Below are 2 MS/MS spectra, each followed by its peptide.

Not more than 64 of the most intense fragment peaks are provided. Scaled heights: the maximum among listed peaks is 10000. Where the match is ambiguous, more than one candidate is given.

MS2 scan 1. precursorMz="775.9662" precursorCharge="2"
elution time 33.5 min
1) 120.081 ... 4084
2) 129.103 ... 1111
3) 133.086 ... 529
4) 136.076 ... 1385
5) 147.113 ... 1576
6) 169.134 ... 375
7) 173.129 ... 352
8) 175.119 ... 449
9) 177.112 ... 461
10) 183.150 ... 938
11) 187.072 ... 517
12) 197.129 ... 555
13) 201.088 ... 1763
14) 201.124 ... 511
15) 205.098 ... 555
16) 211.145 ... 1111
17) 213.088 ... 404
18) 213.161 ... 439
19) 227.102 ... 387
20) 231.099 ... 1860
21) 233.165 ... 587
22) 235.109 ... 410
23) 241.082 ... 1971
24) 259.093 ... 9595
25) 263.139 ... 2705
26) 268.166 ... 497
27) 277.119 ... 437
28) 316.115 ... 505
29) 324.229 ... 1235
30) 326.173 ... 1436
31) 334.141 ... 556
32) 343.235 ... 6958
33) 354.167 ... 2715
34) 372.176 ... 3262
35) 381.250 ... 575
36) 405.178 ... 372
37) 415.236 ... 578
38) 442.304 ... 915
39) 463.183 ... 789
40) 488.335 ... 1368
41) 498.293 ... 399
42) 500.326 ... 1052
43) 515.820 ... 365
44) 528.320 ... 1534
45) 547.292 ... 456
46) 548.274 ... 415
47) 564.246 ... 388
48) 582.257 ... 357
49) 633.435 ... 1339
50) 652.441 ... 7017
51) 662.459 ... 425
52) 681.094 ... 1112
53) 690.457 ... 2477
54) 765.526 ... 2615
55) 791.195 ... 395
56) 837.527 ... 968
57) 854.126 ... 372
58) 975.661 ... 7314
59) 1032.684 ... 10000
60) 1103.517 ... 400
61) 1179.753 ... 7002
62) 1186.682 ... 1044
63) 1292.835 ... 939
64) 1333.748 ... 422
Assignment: EEIFGPILPIVPVK
Confidence: 0.99
Mods: none
Molecular formula: C76H123N15O19
Peaks accounted for:
m/z 120.081: F immonium
m/z 129.103: y1-H2O
m/z 147.113: y1
m/z 169.134: int(VP-CO)
m/z 183.150: int(PI-CO)
m/z 197.129: int(VP)
m/z 205.098: int(FG)
m/z 211.145: int(PI)
m/z 213.161: int(IV)
m/z 231.099: a2
m/z 241.082: b2-H2O
m/z 259.093: b2
m/z 268.166: int(GPI)
m/z 324.229: int(PIL)
m/z 343.235: y3
m/z 354.167: b3-H2O
m/z 372.176: b3
m/z 381.250: int(GPIL)
m/z 415.236: int(IFGP)
m/z 442.304: y4
m/z 488.335: y9^2
m/z 633.435: int(PILPIV)
m/z 652.441: y6
m/z 765.526: y7
m/z 975.661: y9
m/z 1032.684: y10
m/z 1179.753: y11
m/z 1292.835: y12

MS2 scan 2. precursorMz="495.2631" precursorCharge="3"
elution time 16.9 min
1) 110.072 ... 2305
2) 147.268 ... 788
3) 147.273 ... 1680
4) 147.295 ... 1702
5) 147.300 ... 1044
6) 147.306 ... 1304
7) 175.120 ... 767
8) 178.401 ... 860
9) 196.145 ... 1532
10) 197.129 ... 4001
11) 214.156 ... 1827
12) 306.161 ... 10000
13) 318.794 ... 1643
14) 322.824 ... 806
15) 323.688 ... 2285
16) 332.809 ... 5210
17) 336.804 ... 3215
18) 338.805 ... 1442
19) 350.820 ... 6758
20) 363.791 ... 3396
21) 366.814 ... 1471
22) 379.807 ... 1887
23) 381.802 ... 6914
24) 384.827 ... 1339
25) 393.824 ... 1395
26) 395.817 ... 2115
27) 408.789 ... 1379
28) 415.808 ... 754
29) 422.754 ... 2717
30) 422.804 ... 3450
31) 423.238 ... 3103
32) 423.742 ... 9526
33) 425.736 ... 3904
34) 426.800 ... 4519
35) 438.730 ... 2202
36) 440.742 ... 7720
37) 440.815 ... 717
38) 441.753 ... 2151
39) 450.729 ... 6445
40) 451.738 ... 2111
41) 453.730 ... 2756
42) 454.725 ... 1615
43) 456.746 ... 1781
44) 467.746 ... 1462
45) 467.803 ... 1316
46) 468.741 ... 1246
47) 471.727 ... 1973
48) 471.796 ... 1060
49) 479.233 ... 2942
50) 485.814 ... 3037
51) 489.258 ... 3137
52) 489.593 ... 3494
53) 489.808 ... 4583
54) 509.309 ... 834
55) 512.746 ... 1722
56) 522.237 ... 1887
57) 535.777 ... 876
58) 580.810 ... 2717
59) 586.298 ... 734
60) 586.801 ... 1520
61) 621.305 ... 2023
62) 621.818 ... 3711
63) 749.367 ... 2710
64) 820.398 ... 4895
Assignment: QIATLHAQVTDMR
Confidence: 0.99
Mods: none
Molecular formula: C62H106N20O20S
Peaks accounted for:
m/z 110.072: H immonium
m/z 175.120: y1
m/z 214.156: a2
m/z 306.161: y2
m/z 323.688: b6-H2O^2
m/z 423.238: b8-H2O^2
m/z 479.233: y8^2
m/z 489.258: precursor-H2O^3
m/z 489.593: precursor-H2O^3 13C
m/z 509.309: b5-H2O
m/z 522.237: y4
m/z 535.777: y9^2
m/z 580.810: b11-H2O^2
m/z 586.298: y10^2
m/z 621.305: y5
m/z 621.818: y11^2
m/z 749.367: y6
m/z 820.398: y7

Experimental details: Organism: Sus scrofa domesticus. Porcine IPEC-J2 cells overexpressing Flag-tagged BIRC6-236aa were infected with the virus. Lysates were immunoprecipitated with anti-Flag or control IgG in two replicates to identify interacting proteins, and one run analysed BIRC6-236aa peptides. Cleaved with trypsin. Instrument and fragmentation method: Orbitrap Fusion Lumos, HCD.